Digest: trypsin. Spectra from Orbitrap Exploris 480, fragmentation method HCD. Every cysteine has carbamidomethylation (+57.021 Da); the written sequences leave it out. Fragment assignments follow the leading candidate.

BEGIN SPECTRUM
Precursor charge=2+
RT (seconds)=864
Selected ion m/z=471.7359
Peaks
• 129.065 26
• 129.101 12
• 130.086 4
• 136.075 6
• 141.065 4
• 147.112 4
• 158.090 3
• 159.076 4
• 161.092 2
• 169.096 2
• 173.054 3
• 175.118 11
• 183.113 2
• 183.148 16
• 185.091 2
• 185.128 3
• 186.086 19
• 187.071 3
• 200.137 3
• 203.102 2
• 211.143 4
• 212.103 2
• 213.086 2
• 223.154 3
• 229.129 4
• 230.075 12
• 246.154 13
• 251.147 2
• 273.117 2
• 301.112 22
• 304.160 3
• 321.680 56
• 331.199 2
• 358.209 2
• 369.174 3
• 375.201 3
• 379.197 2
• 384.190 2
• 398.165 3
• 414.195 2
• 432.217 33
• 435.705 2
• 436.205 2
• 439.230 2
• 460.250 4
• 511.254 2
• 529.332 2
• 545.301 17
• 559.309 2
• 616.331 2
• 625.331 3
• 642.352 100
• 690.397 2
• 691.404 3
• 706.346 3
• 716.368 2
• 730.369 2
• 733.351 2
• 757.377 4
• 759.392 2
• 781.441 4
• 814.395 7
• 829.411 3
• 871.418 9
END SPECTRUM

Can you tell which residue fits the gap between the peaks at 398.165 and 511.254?
Here the gap is 113.089, a match for leucine or isoleucine (L/I) with its residue mass of 113.084.

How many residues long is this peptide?
Peptide length = 9 residues.

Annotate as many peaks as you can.
175.12 = y1 +R, 246.15 = y2 +A, 375.20 = y3 +E, 432.22 = y4 +G, 545.30 = y5 +L, 642.35 = y6 +P, 321.68 = y6(2+), 871.42 = y8 +DN, 187.07 = b2 +AD, 301.11 = b3 +N, 398.17 = b4 +P, 511.25 = b5 +L, 158.09 = y1-17, 229.13 = y2-17, 625.33 = y6-17, 159.08 = a2, 273.12 = a3, 183.15 = int. PL-28, 211.14 = int. PL, 212.10 = int. NP, 230.08 = int. DN

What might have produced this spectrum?
ADNPLGEAR
Est. probability: 0.99